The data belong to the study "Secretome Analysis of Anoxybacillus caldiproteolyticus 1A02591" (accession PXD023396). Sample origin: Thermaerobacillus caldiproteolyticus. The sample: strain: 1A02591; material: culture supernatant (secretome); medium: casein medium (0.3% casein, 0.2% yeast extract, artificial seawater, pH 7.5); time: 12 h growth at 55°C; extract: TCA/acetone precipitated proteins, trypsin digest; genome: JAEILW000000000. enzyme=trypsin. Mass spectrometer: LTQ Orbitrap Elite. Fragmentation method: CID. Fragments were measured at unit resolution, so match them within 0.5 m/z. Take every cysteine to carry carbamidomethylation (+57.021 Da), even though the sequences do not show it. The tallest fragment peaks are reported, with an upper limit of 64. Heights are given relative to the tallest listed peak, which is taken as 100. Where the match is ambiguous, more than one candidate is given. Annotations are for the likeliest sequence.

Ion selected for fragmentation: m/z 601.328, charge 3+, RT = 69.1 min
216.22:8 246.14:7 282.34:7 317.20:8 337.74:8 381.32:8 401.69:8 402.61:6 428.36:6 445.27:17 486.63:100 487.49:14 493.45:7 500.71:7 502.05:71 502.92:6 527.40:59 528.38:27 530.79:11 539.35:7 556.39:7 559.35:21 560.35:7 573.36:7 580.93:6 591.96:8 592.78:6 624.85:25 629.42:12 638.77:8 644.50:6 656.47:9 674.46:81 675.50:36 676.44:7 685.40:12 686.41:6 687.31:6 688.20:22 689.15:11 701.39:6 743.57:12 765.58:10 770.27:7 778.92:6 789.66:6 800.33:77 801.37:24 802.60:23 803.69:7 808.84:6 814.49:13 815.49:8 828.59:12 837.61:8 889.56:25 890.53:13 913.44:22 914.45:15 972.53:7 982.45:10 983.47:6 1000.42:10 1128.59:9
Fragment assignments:
246.14 → y(2) +VK
317.20 → y(3) +A
527.40 → y(5) +PI
674.46 → y(6) +F
337.74 → y(6)++
401.69 → y(7)++ +K
889.56 → y(8) +S
445.27 → y(8)++
502.05 → y(9)++ +I
559.35 → y(10)++ +D
688.20 → y(12)++ +KE
530.79 → y(14)+++ +SQ
428.36 → b(4)
556.39 → b(5) +K
685.40 → b(6) +E
800.33 → b(7) +D
913.44 → b(8) +I
1000.42 → b(9) +S
500.71 → b(9)++
1128.59 → b(10) +K
638.77 → b(11)++ +F
743.57 → b(13)++ +PI
778.92 → b(14)++ +A
828.59 → b(15)++ +V
656.47 → y(6)-H2O
539.35 → b(5)-NH3
982.45 → b(9)-H2O
629.42 → b(11)-H2O++
528.38 → y(5) isotope
675.50 → y(6) isotope
686.41 → b(6) isotope
801.37 → b(7) isotope
890.53 → y(8) isotope
914.45 → b(8) isotope
Candidate peptides:
  (-17.03)-QTSQKEDISKFPIAVK - 99%
Theoretical neutral mass: 1800.9622 Da
Share of listed intensity explained: 66%
Bonds covered: 12 of 15
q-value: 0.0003
Protein match: Peptide/nickel transport system substrate-binding protein (HNR31_003217, A0A7W0C114)
Species: Thermaerobacillus caldiproteolyticus
Precursor neutral mass: 1800.962 Da